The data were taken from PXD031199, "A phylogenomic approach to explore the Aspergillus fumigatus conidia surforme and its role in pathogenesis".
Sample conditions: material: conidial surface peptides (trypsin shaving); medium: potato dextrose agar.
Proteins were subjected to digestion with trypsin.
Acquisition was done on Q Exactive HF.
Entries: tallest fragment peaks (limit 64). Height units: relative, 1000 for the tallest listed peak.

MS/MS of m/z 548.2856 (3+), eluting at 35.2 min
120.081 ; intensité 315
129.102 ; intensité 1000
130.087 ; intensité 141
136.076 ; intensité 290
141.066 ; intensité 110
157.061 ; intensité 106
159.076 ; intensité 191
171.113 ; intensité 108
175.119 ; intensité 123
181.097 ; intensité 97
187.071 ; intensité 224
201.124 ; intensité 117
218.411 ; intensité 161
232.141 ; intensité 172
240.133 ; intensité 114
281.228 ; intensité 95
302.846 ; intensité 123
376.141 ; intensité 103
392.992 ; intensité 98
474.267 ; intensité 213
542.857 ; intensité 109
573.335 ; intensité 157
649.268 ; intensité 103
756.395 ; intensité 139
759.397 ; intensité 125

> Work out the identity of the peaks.
175.12: y1
232.14: y2
181.10: y3++
474.27: y4
573.34: y5
759.40: y7
187.07: b2
756.40: b8
159.08: a2

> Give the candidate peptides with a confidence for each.
ADAAKEGLQGEVIEGR, probability 0.99

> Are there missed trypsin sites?
Number missed: 1, directly after K5.